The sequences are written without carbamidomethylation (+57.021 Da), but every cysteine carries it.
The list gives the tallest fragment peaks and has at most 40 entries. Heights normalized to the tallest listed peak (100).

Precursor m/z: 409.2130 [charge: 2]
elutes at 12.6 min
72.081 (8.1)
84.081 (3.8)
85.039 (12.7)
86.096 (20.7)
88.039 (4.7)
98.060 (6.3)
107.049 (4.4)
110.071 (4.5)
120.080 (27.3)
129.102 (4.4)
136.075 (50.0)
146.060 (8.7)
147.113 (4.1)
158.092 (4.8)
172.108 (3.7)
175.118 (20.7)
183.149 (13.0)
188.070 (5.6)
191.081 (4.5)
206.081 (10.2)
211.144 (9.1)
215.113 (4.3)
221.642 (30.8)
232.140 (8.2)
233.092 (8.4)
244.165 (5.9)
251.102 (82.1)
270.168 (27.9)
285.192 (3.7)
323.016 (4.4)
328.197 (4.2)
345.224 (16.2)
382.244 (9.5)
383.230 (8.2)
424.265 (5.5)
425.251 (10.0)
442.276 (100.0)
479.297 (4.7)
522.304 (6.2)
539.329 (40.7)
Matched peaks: y1 (175.118), y2 (232.140), y3 (345.224), y4 (442.276), y4++ (221.642), y5 (539.329), y5++ (270.168), y1-NH3 (158.092), y2-NH3 (215.113), y3-NH3 (328.197), y4-H2O (424.265), y4-NH3 (425.251), y5-NH3 (522.304), a1 (88.039), a2 (251.102), internal PL-CO (183.149), internal PL (211.144), imm L/I (86.096), imm Y (136.075)
Putative peptide: DYPPLGR (very strong)
Matched intensity: 75% | Precursor neutral mass: 816.411 Da

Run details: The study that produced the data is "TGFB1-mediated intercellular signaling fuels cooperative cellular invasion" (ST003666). Source organism: Homo sapiens. The peptides result from digestion with trypsin. How were the spectra acquired? On Thermo Orbitrap Fusion Lumos Tribrid, using HCD.